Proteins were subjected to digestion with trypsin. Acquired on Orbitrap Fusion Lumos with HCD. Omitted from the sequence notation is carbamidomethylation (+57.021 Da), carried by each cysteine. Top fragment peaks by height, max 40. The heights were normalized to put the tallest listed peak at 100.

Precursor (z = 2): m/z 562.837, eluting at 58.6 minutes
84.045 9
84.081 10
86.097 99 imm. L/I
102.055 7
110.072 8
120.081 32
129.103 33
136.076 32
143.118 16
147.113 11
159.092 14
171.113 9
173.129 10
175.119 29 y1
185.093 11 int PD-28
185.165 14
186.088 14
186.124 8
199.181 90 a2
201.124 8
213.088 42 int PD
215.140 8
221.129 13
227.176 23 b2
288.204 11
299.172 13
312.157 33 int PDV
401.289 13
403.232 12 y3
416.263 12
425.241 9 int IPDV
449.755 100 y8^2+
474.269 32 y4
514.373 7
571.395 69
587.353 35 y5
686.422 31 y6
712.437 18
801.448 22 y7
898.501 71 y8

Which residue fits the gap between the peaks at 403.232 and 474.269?
The gap comes to 71.037. The residue that fits is alanine (A), residue mass 71.037.

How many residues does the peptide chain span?
10 residues.

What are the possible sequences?
LIPDVLAIDR
P(correct): 0.99

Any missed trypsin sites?
There are none.

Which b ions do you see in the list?
b2.